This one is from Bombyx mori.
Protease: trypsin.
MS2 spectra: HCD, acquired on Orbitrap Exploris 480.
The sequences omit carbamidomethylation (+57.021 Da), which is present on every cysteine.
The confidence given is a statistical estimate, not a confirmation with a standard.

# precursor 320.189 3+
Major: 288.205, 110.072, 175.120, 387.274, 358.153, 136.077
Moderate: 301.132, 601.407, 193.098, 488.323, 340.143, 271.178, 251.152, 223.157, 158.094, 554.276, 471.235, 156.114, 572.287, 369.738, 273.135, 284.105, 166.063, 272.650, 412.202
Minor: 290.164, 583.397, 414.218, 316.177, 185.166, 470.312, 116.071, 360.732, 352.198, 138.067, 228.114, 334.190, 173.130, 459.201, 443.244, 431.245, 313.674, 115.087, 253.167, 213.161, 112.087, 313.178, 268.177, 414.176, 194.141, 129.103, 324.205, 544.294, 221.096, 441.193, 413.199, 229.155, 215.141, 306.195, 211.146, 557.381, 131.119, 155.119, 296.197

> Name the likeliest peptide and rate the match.
* GYHLTVLR: very high, 99%

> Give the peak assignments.
mz,ion
110.072,imm H
112.087,imm R-17
136.077,imm Y
158.094,y1-17
175.120,y1
185.166,int. VL-28
193.098,a2
194.141,y3^2
213.161,int. VL
215.141,int. LT
221.096,b2
223.157,int. HL-28
251.152,int. HL
271.178,y2-17
273.135,int. YH-28
288.205,y2
301.132,int. YH
334.190,int. HLT-18
340.143,b3-18
352.198,int. HLT
358.153,b3
360.732,y6-18^2
369.738,y6^2
387.274,y3
414.218,int. YHL
443.244,a4
470.312,y4-18
471.235,b4
488.323,y4
544.294,a5
554.276,b5-18
572.287,b5
583.397,y5-18
601.407,y5

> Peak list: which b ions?
b2, b3, b4 and b5.

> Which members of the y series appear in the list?
y1, y2, y3, y4, y5 and y6.